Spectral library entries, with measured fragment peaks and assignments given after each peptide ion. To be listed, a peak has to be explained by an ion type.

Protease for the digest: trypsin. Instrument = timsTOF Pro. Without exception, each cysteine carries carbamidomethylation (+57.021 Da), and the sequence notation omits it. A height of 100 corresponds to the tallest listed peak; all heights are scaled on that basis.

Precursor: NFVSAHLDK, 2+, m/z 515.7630
234.121 (48.3) = a2
361.184 (46.7) = b3
375.216 (49.4) = y3
409.218 (23.3) = int. SAHL
431.190 (15.2) = b4-NH3
494.259 (39.5) = y4-H2O
512.275 (51.0) = y4
583.312 (35.6) = y5
670.356 (91.2) = y6
769.412 (100.0) = b7
Reliability: 98%

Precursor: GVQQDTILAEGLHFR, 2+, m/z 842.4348
257.121 (20.9) = int. QQ
285.151 (15.5) = b3
322.185 (14.7) = y2
459.239 (20.3) = y3
528.233 (13.6) = b5
629.284 (27.6) = b6
629.348 (36.7) = y5
691.368 (10.8) = y12-H2O²⁺
691.848 (19.6) = y12-NH3²⁺
700.365 (24.2) = y12²⁺
725.340 (9.0) = b7-NH3
742.356 (27.5) = b7
755.383 (19.6) = b14²⁺
755.890 (43.2) = y13-NH3²⁺
758.378 (20.9) = y6
764.387 (26.4) = y13²⁺
764.886 (32.2) = y13²⁺ iso1
812.395 (17.7) = y7-NH3
829.426 (100.0) = y7
833.435 (9.8) = precursor-H2O²⁺
833.933 (12.5) = precursor-NH3²⁺
855.451 (21.9) = b8
925.479 (7.5) = y8-NH3
942.506 (66.6) = y8
1055.588 (19.8) = y9
1156.627 (7.4) = y10
1271.670 (12.6) = y11
1272.677 (15.1) = y11 iso1
Reliability: 99%